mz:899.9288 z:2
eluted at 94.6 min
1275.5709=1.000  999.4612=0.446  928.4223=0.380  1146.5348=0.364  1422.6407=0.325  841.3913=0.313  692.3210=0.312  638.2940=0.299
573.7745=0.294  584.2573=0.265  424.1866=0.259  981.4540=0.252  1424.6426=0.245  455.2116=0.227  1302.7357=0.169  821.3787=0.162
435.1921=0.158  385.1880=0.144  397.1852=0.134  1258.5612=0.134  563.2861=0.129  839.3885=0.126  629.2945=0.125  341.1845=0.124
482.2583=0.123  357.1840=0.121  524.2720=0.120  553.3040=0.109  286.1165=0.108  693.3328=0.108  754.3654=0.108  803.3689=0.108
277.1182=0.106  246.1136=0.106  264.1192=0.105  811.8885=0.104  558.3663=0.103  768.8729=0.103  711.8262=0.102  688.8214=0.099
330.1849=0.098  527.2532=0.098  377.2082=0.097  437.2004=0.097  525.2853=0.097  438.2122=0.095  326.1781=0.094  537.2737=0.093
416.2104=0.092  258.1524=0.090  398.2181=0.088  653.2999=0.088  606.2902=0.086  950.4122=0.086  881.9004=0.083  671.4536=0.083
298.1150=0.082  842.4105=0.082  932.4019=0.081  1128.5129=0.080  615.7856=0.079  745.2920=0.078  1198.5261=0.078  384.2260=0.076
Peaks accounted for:
264.12 y3
277.12 internal FE
377.21 y4
424.19 internal FEF
437.20 b4-H2O
455.21 b4
524.27 y5
537.27 internal FEFL
573.77 b10(2+)
584.26 b5
629.29 b11-H2O(2+)
638.29 b11(2+)
711.83 b12(2+)
803.37 b14-NH3(2+)
811.89 b14(2+)
841.39 b7
928.42 b8
981.45 b9-H2O
999.46 b9
1128.51 b10-H2O
1146.53 b10
1258.56 b11-NH3
1275.57 b11
1422.64 b12
First choice: (-18.01)-ELTEEKESAFEFLSSA 75%
Neutral mass: 1797.843 Da

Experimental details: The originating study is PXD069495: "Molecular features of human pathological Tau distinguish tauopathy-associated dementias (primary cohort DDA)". The sample analysed here came from Homo sapiens. The sample: material: cerebral cortex; clinical group: Alzheimer disease; extract: sarkosyl-insoluble fraction. The proteins underwent trypsin digestion. Acquisition was done on timsTOF Pro.